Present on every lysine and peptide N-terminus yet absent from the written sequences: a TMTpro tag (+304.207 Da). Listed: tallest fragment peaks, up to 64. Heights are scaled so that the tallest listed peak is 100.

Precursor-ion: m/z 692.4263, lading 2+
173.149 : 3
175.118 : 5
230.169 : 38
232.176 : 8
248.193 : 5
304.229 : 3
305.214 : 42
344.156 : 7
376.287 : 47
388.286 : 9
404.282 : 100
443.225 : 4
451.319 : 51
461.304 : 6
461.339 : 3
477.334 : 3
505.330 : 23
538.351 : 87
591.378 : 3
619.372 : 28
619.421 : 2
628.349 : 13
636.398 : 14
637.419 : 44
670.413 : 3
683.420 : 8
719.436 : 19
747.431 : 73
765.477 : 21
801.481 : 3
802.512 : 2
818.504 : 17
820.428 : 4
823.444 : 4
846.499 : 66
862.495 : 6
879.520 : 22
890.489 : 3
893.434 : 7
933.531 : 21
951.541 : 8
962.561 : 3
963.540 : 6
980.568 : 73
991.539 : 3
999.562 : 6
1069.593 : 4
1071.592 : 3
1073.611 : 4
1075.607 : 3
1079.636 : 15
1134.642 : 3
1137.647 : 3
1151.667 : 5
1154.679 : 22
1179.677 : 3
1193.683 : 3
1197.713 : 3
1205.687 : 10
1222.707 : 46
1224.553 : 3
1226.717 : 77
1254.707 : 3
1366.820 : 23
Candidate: VTNQVSK
Assignment confidence: 0.99
Alternative assignments: none found
Mods: only the fixed ones
Chemical formula: C48[13C]14H108N12[15N]4O18
Precursor error: +0.1 ppm
Explained intensity: 67%
Peak assignments: 404.282 (b1), 538.351 (y2), 747.431 (b4), 980.568 (y6), 846.499 (b5), 451.319 (y1), 376.287 (a1), 637.419 (y3), 305.214 (whole tag), 619.372 (b3), 505.330 (b2), 879.520 (y5), 933.531 (b6), 765.477 (y4), 719.436 (a4), 818.504 (a5), 683.420 (parent-H2O++), 344.156 (int TNQ), 862.495 (y5-NH3), 963.540 (y6-NH3), 443.225 (int TNQV), 477.334 (a2), 591.378 (a3), 962.561 (y6-H2O)

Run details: The sample was sourced from Mus musculus. Sample details: strain: C57BL/6J; genotype: wild type; mixed in run: ages 6, 15, 24 and 30 months. Digestion was done with trypsin. Instrument of acquisition: Orbitrap Fusion Lumos.